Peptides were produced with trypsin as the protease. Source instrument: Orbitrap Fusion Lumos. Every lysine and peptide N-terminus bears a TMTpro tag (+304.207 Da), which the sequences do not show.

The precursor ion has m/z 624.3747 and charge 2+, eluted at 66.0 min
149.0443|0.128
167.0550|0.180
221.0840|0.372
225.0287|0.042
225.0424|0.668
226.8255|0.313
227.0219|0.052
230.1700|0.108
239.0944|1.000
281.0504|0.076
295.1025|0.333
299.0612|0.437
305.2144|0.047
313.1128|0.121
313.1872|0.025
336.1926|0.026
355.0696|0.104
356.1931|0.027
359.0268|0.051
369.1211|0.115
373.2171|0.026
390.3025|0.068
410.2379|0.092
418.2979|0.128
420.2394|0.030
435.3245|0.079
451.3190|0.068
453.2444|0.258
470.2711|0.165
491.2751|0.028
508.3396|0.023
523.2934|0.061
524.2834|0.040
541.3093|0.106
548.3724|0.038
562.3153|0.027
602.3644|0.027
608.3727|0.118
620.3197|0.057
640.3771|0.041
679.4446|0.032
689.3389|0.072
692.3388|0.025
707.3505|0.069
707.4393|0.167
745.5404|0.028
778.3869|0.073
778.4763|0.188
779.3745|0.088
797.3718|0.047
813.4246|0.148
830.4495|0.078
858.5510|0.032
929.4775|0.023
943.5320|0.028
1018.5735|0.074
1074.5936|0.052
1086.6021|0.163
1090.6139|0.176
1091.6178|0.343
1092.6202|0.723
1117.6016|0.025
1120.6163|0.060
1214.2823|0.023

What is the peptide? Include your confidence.
LW(kyn)VAPPTR, 0.90

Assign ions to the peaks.
y3	373.2171
y4	470.2711
y5	541.3093
y6	640.3771
y7	830.4495
b1	418.2979
b2	608.3727
b3	707.4393
b4	778.4763
y3-17	356.1931
y4-17	453.2444
y5-18	523.2934
y5-17	524.2834
y7-17	813.4246
a1	390.3025
a3	679.4446
whole tag	305.2144

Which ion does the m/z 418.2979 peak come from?
mz=418.2979; ion=b1; description=the first residue (L), charge 1+

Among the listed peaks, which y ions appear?
y3, y4, y5, y6 and y7.